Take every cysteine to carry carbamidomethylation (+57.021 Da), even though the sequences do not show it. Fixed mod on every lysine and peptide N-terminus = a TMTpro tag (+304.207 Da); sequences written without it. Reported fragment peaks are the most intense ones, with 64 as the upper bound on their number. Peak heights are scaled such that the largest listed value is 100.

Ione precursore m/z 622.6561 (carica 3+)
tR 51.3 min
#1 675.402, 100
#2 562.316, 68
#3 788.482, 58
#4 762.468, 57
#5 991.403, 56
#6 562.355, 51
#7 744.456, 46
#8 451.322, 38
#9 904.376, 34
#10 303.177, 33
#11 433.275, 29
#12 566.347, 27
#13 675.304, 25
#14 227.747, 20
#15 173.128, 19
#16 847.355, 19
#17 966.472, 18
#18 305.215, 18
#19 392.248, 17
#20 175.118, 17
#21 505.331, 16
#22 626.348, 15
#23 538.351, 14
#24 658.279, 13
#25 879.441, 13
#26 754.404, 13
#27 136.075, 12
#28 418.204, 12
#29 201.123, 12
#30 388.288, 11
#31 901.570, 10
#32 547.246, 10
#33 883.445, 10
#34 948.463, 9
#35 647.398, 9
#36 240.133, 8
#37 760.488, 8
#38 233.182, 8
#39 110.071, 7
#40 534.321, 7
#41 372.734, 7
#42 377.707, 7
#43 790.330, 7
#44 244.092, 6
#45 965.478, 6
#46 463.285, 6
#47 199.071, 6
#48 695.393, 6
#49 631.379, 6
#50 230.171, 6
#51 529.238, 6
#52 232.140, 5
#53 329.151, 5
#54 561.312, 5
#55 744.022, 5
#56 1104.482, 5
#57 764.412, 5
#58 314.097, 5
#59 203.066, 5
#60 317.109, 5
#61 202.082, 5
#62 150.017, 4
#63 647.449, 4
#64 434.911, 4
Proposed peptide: SLGLSLSGGDQEDAGR (99%)
Molecular formula: C70[13C]7H129N21[15N]2O30
Calculated mass: 1864.9451 Da
Precursor error: +0.7 ppm
Explained intensity: 43%
Bond coverage: 14 of 15
From protein: N-acetyl-D-glucosamine kinase (NAGK, Q9UJ70)
Residues the ladder does not order: L4-S5
Labelled peaks:
#1 675.402, 100 n/a
#2 562.316, 68 n/a
#3 788.482, 58 n/a
#4 762.468, 57 b5+
#5 991.403, 56 y10+
#6 562.355, 51 b3+
#7 744.456, 46 b5-H2O+
#8 451.322, 38 n/a
#9 904.376, 34 y9+
#10 303.177, 33 y3+
#11 433.275, 29 n/a
#12 566.347, 27 n/a
#13 675.304, 25 y6+
#14 227.747, 20 n/a
#15 173.128, 19 n/a
#16 847.355, 19 y8+
#17 966.472, 18 n/a
#18 305.215, 18 cleaved tag
#19 392.248, 17 b1+
#20 175.118, 17 y1+
#21 505.331, 16 b2+
#22 626.348, 15 n/a
#23 538.351, 14 n/a
#24 658.279, 13 y6-NH3+
#25 879.441, 13 n/a
#26 754.404, 13 n/a
#27 136.075, 12 n/a
#28 418.204, 12 y4+
#29 201.123, 12 n/a
#30 388.288, 11 n/a
#31 901.570, 10 n/a
#32 547.246, 10 y5+
#33 883.445, 10 n/a
#34 948.463, 9 n/a
#35 647.398, 9 n/a
#36 240.133, 8 n/a
#37 760.488, 8 n/a
#38 233.182, 8 n/a
#39 110.071, 7 n/a
#40 534.321, 7 n/a
#41 372.734, 7 n/a
#42 377.707, 7 n/a
#43 790.330, 7 y7+
#44 244.092, 6 internal-DAG
#45 965.478, 6 n/a
#46 463.285, 6 n/a
#47 199.071, 6 n/a
#48 695.393, 6 n/a
#49 631.379, 6 n/a
#50 230.171, 6 n/a
#51 529.238, 6 y5-H2O+
#52 232.140, 5 y2+
#53 329.151, 5 y6-H2O++
#54 561.312, 5 n/a
#55 744.022, 5 n/a
#56 1104.482, 5 y11+
#57 764.412, 5 n/a
#58 314.097, 5 n/a
#59 203.066, 5 n/a
#60 317.109, 5 internal-SGGD
#61 202.082, 5 internal-SGG
#62 150.017, 4 n/a
#63 647.449, 4 n/a
#64 434.911, 4 n/a

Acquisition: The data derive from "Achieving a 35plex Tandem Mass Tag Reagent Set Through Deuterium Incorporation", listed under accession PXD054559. The sample comes from Homo sapiens. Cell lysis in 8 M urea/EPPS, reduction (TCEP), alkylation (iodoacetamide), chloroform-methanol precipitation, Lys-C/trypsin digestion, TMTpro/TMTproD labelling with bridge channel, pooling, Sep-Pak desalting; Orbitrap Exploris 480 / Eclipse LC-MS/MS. Sample details: material: cells. Digestion of the proteins employed trypsin. Fragmentation was carried out by HCD.